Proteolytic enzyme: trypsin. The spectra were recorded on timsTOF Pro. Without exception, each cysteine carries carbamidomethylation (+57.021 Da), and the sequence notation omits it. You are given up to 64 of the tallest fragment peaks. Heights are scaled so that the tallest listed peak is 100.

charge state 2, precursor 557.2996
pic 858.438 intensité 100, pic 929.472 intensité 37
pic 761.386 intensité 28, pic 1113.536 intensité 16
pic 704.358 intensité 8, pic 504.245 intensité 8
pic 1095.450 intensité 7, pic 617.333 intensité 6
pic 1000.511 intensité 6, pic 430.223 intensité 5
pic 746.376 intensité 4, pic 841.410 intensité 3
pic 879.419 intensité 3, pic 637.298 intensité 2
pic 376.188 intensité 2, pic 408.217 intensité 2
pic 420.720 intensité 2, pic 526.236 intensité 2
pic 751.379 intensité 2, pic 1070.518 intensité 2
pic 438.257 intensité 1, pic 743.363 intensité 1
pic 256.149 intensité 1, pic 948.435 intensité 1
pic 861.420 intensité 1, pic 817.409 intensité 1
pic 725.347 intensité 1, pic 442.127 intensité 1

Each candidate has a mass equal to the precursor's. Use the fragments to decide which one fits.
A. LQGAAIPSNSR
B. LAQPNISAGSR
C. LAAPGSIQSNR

Best fit: C
The b and y ion matches total 3 for A, 3 for B and 8 for C.

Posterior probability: 0.99
Ion assignments: y(3) (376.188); y(8)-H2O^2 (420.720); y(4) (504.245); y(5) (617.333); y(6) (704.358); y(7) (761.386); y(8)-NH3 (841.410); y(8) (858.438); y(9) (929.472); y(10) (1000.511)